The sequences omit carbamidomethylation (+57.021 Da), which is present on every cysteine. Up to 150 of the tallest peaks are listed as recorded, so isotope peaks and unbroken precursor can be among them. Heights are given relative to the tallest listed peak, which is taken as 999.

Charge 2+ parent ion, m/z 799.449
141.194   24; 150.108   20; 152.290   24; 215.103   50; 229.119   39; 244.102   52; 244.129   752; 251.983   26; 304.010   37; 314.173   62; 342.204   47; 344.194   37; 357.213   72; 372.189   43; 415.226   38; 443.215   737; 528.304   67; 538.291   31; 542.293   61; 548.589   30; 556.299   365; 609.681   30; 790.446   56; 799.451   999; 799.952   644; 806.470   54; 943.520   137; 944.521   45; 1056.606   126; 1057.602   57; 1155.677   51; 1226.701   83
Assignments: 806.470 y8, 943.520 y9, 1056.606 y10, 1155.677 y11, 1226.701 y12, 372.189 b4, 542.293 b6, 538.291 b11-H2O++, 344.194 a4, 790.446 prec-H2O++, 799.451 prec++, 799.952 prec++ iso1, 944.521 y9 iso1, 1057.602 y10 iso1
Candidates, best first: {"GSNIAVIHSITVTTGK": "90%"}
Modified residues: none; Molecular formula: C69H120N20O23; Calculated mass: 1596.8835 Da; Explained intensity: 50%; Backbone bonds with an ion: 5 of 15; Protein's organism: Ferrimicrobium acidiphilum; Measured neutral mass: 1596.883 Da

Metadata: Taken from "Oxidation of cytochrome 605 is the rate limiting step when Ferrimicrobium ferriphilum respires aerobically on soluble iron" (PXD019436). The sample material stems from Ferrimicrobium acidiphilum DSM 19497. Digest: trypsin. Mass spectrometer: Orbitrap Fusion. Fragmentation method: HCD.